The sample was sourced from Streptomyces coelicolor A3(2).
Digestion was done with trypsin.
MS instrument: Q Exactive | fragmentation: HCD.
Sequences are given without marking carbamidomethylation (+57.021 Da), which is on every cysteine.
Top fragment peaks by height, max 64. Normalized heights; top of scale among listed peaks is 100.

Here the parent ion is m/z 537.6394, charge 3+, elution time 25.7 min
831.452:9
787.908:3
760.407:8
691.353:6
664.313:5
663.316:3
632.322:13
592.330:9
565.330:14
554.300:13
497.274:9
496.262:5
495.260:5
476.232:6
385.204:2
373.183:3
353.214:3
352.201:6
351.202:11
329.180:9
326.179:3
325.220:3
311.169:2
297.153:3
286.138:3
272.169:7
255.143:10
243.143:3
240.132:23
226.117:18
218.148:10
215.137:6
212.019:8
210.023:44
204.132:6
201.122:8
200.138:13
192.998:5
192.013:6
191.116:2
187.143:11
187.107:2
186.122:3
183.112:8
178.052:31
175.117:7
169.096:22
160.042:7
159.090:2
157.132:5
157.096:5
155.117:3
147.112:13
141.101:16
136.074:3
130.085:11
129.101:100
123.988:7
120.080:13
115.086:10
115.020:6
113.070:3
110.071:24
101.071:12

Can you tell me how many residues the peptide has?
The peptide is 16 residues long.

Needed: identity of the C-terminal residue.
It is lysine (K).

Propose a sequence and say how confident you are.
1) AKEVPAAIAKGVEEAK | 99%

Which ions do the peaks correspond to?
y1-H2O 129.101
y1-NH3 130.085
y1 147.112
b2-NH3 183.112
b2 200.138
y2-NH3 201.122
y2 218.148
b3-H2O 311.169
b3 329.180
y4 476.232
y12 2+ 592.330
y6 632.322
y7 760.407
y8 831.452

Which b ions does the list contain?
b2 and b3.

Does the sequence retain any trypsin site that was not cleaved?
2, namely after K2 and K10.

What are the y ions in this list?
y1, y2, y4, y6, y7, y8 and y12.

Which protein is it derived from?
Small ribosomal subunit protein uS5 (rpsE, P46790), residues 76 to 91.